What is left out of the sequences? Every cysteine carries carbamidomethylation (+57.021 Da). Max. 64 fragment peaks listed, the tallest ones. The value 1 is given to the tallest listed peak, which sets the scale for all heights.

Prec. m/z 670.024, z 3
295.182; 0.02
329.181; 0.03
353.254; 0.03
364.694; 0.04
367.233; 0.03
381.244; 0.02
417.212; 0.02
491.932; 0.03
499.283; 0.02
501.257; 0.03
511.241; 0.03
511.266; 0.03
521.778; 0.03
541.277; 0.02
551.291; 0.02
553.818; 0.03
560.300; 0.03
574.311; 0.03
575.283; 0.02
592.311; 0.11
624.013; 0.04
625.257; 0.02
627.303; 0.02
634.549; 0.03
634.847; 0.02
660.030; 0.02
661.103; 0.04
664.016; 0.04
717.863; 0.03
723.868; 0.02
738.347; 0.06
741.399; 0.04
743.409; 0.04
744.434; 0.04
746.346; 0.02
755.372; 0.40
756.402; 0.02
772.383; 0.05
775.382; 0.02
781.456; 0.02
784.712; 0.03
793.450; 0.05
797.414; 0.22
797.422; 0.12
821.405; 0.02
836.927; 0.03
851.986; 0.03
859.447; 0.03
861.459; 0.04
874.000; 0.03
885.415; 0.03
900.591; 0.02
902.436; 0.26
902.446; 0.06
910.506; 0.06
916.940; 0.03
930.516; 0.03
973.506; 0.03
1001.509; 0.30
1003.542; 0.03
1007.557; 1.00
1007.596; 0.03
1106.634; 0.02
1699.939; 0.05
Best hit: KYSVNYFVPIGLEGFFK (99%)
Elemental formula: C100H142N20O24
Intensity explained: 61%
Bond coverage: 7 of 16
Protein: Aerolysin family beta-barrel pore-forming toxin (D1632_11525, A0A3M7L8C0)
Protein positions: 249-265
Taxon: Chryseobacterium nematophagum
Neutral mass: 2007.050 Da
Residues whose order the peaks leave open: K1-N5, L12-K17
Assigned peaks: int VPIG (367.233), b8^2 (501.257), b9-NH3^2 (541.277), y10^2 (553.818), b5-NH3 (575.283), b5 (592.311), b11^2 (634.847), p-H2O^3 (664.016), b6-NH3 (738.347), b6 (755.372), y7 (797.422), b7-NH3 (885.415), b7 (902.436), y8 (910.506), b8 (1001.509), y9 (1007.557), y10 (1106.634)

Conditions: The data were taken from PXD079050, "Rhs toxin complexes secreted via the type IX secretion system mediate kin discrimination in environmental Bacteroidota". The sample was sourced from Chryseobacterium nematophagum. Sample details: material: culture supernatant (secreted proteins); genotype: wild type; time: overnight culture; extract: TCA precipitation. Digestion was done with trypsin. MS instrument: timsTOF HT.